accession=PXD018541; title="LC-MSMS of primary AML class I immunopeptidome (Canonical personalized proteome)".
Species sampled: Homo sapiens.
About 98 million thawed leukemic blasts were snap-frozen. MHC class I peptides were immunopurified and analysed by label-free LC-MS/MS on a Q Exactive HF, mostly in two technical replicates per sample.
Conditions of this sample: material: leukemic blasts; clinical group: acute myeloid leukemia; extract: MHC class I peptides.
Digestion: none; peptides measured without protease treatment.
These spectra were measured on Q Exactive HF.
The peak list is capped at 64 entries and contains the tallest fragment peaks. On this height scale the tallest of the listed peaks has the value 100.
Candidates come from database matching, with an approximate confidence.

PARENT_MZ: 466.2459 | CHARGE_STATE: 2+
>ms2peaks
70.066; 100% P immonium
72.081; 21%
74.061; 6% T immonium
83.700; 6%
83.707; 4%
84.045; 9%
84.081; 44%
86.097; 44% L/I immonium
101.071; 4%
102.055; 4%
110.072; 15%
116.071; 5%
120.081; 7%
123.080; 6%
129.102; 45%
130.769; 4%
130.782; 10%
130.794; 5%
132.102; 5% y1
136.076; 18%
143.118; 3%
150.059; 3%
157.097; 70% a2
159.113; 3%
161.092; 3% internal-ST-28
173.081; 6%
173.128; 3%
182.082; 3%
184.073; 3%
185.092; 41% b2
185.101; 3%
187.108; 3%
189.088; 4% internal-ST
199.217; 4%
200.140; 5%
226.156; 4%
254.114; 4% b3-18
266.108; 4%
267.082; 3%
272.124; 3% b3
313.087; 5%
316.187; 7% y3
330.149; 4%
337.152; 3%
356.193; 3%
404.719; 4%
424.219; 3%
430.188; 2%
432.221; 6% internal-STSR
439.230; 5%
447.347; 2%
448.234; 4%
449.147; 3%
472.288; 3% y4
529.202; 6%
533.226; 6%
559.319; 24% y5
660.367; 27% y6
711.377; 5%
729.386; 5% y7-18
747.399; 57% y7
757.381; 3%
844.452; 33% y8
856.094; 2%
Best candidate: SPSTSRPSL (confident, 99%)
Mods: none
Elemental formula: C38H66N12O15
Precursor error: +0.2 ppm
Explained intensity: 59%
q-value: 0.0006
Protein's organism: Homo sapiens
Residues the ladder does not order: P7-S8